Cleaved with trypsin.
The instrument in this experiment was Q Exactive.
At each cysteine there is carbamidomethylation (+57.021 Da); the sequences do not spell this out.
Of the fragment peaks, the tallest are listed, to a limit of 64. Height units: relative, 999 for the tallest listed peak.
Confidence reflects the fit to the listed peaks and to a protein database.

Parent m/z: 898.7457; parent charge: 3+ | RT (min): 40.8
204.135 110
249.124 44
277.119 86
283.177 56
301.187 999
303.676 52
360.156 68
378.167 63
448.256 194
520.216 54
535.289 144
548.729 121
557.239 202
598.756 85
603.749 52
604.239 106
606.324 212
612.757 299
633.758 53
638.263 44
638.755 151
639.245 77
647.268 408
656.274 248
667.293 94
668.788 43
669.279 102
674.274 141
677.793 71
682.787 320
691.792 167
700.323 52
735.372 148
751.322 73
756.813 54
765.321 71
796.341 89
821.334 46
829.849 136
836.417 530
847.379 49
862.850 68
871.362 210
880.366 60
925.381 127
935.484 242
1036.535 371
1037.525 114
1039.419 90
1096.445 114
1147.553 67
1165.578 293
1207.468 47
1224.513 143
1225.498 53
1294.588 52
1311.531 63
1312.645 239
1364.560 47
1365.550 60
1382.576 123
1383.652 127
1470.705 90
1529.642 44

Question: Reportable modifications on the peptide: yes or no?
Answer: None to report.

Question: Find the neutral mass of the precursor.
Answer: Mass (neutral) 2693.215 Da, computed as (m/z − 1.00728) × 3.

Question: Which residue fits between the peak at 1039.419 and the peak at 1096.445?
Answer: For a gap of 57.026, the match is glycine (G), with residue mass 57.021.

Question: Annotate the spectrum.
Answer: 301.19 = y3 | 836.42 = y8 | 647.27 = b12-18^2+ | 1036.54 = y10 | 682.79 = b13-18^2+ | 612.76 = b11^2+ | 1165.58 = y11 | 656.27 = b12^2+ | 935.48 = y9 | 1312.65 = y12 | 606.32 = y6 | 871.36 = b16-18^2+ | 448.26 = y4 | 691.79 = b13^2+ | 735.37 = y7 | 535.29 = y5 | 1224.51 = b11 | 829.85 = b15^2+ | 925.38 = b8 | 1382.58 = b13 | 548.73 = b10^2+ | 1096.45 = b10 | 204.14 = y2 | 604.24 = b11-17^2+ | 667.29 = b6 | 1039.42 = b9 | 1470.71 = y14 | 796.34 = b7 | 277.12 = FE internal | 765.32 = b14^2+ | 360.16 = FET-18 internal | 1147.55 = y11-18 | 378.17 = FET internal | 1311.53 = b12 | 1365.55 = b13-17 | 880.37 = b16^2+ | 283.18 = y3-18 | 756.81 = b14-17^2+ | 520.22 = b9^2+ | 603.75 = b11-18^2+ | 847.38 = y23^3+ | 1207.47 = b11-17 | 1364.56 = b13-18 | 821.33 = b15-17^2+ | 1529.64 = b14 | 249.12 = FE-28 internal

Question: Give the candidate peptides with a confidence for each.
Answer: {"PGFNNHEENGQSAFETVTEASFPGK": 0.99}